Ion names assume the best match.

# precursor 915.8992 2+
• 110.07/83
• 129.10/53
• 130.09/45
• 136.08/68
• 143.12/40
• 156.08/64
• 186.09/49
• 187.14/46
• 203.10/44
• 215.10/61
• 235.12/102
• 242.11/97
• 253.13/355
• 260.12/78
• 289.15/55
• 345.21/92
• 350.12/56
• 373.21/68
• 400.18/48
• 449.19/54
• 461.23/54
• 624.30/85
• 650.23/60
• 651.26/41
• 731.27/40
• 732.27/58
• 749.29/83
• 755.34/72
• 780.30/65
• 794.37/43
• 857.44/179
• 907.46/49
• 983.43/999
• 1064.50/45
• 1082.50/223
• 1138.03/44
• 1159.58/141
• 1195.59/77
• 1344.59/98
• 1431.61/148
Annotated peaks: y1-H2O (129.10), y1-NH3 (130.09), imm. Y (136.08), int(GQ) (186.09), b2 (215.10), int(SC[Methylthio]L) (350.12), b4 (400.18), int(SC[Methylthio]LV) (449.19), y4 (461.23), y5 (624.30), int(PMMYQ) (651.26), b7-NH3 (732.27), y6 (755.34), int(PMMYQE) (780.30), y8 (983.43), y9-H2O (1064.50), y9 (1082.50), y10 (1195.59), y11 (1344.59), y12 (1431.61)
Putative IDs:
  VDGQSC[Methylthio]LVPMMYQEGK [99%]
Modifications: methylthio (MMTS) blocking on C6
Chemical formula: C76H123N19O25S4
Share of listed intensity explained: 58%
Bond coverage: 9 of 15
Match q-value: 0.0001
Precursor neutral mass: 1829.784 Da

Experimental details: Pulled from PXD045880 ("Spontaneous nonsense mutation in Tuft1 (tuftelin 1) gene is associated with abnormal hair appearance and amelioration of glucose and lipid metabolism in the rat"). Sample source (organism): Rattus norvegicus. Recorded for this sample: strain: BXH6 recombinant inbred; material: liver; genotype: wild type. Peptides were produced with trypsin as the protease. Acquisition details: instrument Orbitrap Exploris 480, fragmentation HCD.